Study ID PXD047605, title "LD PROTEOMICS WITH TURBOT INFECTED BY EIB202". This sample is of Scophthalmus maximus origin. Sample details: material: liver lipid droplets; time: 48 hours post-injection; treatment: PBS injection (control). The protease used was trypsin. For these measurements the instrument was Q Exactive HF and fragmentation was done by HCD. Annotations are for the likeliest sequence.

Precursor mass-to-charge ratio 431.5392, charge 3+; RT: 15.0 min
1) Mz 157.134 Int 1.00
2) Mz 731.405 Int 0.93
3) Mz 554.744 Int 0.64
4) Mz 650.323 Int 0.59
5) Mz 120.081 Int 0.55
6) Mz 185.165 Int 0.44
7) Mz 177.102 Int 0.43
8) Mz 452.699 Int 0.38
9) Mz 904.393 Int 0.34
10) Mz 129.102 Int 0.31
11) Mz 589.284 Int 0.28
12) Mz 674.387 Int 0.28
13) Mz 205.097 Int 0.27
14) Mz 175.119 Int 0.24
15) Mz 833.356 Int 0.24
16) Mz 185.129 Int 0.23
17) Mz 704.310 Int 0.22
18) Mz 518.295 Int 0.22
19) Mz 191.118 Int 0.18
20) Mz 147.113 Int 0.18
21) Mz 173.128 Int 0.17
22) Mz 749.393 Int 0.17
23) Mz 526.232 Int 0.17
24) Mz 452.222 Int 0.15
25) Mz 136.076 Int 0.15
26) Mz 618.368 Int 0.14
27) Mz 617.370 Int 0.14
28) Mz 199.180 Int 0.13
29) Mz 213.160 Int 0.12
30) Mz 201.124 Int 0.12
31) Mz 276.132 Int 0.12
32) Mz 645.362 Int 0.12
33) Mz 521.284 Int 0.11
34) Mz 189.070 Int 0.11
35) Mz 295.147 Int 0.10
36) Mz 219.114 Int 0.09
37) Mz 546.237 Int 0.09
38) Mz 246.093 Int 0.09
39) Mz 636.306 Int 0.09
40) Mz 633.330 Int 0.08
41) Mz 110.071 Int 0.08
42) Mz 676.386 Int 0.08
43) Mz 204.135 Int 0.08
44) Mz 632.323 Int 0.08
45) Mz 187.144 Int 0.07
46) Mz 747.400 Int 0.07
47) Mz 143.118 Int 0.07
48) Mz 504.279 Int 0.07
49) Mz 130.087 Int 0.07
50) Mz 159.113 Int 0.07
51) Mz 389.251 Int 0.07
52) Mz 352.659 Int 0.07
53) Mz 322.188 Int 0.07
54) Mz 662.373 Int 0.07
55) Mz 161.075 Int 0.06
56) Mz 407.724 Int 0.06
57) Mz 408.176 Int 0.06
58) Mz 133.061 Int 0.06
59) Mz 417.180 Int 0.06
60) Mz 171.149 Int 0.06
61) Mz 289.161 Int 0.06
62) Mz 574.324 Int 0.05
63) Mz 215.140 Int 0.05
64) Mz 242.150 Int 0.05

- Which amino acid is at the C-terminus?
  R, that is, arginine.

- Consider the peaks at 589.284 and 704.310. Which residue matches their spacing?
  Subtraction gives 115.026, which matches the residue mass of aspartate (D) (115.027).

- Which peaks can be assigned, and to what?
  y1 (175.12), y2 (289.16), y3 (452.22), y4 (589.28), y4++ (295.15), y5 (704.31), y5++ (352.66), y6 (833.36), y6++ (417.18), y7 (904.39), y7++ (452.70), y8++ (526.23), y9++ (554.74), b2 (185.13), b3 (242.15), y6-H2O++ (408.18), a2 (157.13), int(GF-CO) (177.10), int(FA-CO) (191.12), int(GF) (205.10), int(FA) (219.11), int(GFA) (276.13), imm H (110.07), imm F (120.08), imm Y (136.08)

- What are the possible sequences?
  ALGFAEDHYNR
Confidence in the match: 0.99
Could also be: nothing close

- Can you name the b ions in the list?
  b2 and b3.

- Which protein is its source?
  Cathepsin F (SMAX5B_019132, A0A2U9C7B9), residues 57 to 67 (not unique: other genes encoding it, 2).